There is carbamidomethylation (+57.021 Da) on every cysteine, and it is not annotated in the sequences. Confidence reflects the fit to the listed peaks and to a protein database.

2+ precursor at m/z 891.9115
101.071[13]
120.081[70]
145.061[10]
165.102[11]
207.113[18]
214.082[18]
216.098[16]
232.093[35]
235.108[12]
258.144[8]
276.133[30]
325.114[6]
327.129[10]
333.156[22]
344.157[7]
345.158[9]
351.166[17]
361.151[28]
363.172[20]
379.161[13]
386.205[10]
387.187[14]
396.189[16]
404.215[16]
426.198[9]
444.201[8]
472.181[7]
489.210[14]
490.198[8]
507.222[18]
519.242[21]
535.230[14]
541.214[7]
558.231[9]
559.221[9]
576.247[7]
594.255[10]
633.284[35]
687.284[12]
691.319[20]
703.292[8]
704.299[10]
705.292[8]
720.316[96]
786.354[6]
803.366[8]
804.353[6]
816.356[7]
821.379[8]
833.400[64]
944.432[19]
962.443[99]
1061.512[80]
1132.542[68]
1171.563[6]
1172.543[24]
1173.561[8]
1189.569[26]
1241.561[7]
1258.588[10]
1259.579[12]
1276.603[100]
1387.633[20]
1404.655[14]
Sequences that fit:
  SGSFQSQVELSNDQEK - very strong
Bond coverage: 12 of 15
Source protein: Apolipoprotein B-100 (APOB, P04114)
Observed mass: 1781.808 Da
What each peak is: 101.071 is immonium Q; 120.081 is immonium F; 145.061 is b(2)+; 207.113 is internal SF-CO; 214.082 is b(3)-H2O+; 216.098 is internal QS; 232.093 is b(3)+; 235.108 is internal SF; 258.144 is y(2)-H2O+; 276.133 is internal FQ; 344.157 is internal QSQ; 351.166 is a(4)+; 361.151 is b(4)-H2O+; 379.161 is b(4)+; 386.205 is y(3)-H2O+; 387.187 is y(3)-NH3+; 404.215 is y(3)+; 489.210 is b(5)-H2O+; 490.198 is b(5)-NH3+; 507.222 is b(5)+; 519.242 is y(4)+; 576.247 is b(6)-H2O+; 594.255 is b(6)+; 633.284 is y(5)+; 703.292 is y(6)-NH3+; 704.299 is b(7)-H2O+; 720.316 is y(6)+; 803.366 is b(8)-H2O+; 804.353 is b(8)-NH3+; 821.379 is b(8)+; 833.400 is y(7)+; 944.432 is y(8)-H2O+; 962.443 is y(8)+; 1061.512 is y(9)+; 1171.563 is y(10)-H2O+; 1172.543 is y(10)-NH3+; 1189.569 is y(10)+; 1258.588 is y(11)-H2O+; 1259.579 is y(11)-NH3+; 1276.603 is y(11)+; 1387.633 is y(12)-NH3+; 1404.655 is y(12)+

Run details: The sample comes from Homo sapiens. Spectra were acquired by HCD fragmentation.